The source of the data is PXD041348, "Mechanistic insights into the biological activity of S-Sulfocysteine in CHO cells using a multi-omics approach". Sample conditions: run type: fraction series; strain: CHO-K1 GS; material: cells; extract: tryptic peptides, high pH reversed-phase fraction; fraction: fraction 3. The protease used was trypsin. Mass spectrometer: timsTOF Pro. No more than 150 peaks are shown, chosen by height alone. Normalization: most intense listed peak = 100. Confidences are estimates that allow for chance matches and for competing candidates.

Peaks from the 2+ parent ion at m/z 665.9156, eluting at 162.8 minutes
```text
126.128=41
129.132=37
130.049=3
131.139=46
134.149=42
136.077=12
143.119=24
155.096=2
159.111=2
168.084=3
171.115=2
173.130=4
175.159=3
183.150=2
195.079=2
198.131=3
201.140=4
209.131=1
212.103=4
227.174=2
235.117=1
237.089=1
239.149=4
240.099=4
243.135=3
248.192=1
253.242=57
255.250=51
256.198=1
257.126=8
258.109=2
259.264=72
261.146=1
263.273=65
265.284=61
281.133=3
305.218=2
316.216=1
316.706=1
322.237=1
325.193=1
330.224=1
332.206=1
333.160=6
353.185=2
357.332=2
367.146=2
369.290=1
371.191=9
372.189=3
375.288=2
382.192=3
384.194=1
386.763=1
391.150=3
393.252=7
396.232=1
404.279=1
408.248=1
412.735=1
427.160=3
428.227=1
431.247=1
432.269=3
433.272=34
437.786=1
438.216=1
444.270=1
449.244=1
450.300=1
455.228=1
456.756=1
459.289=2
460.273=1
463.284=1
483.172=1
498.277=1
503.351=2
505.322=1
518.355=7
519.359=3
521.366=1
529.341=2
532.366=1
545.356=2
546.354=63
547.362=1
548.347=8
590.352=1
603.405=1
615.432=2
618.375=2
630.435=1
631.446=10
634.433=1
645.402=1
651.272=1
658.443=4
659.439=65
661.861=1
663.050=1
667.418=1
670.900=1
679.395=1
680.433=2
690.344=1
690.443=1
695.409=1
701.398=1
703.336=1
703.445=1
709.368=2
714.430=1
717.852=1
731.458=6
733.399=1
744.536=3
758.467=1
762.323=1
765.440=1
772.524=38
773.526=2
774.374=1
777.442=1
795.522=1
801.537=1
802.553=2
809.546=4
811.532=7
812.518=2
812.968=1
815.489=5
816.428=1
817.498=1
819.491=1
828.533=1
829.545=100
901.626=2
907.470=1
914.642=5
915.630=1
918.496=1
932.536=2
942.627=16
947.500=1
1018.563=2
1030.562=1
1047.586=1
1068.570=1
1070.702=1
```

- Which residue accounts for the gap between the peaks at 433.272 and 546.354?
  The observed gap, 113.082, agrees with the residue mass of leucine or isoleucine (L/I), 113.084.

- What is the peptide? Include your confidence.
  [TMTpro]-QILLGIQEL, probability 0.95

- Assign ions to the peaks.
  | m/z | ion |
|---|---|
| 126.128 | reporter |
| 129.132 | reporter |
| 131.139 | reporter |
| 134.149 | reporter |
| 227.174 | int(IL) |
| 240.099 | int(QE-H2O) |
| 243.135 | y2-H2O |
| 258.109 | int(QE) |
| 261.146 | y2 |
| 371.191 | y3-H2O |
| 433.272 | b1 |
| 546.354 | b2 |
| 547.362 | b2 isotope |
| 631.446 | a3 |
| 659.439 | b3 |
| 772.524 | b4 |
| 773.526 | b4 isotope |
| 811.532 | b5-H2O |
| 812.518 | b5-NH3 |
| 829.545 | b5 |
| 942.627 | b6 |

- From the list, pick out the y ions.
  y2.

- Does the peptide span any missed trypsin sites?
  Missed sites: 0.

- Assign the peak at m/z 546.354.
  The signal at m/z 546.354 corresponds to b2, namely the first 2 residues (QI), charge 1+.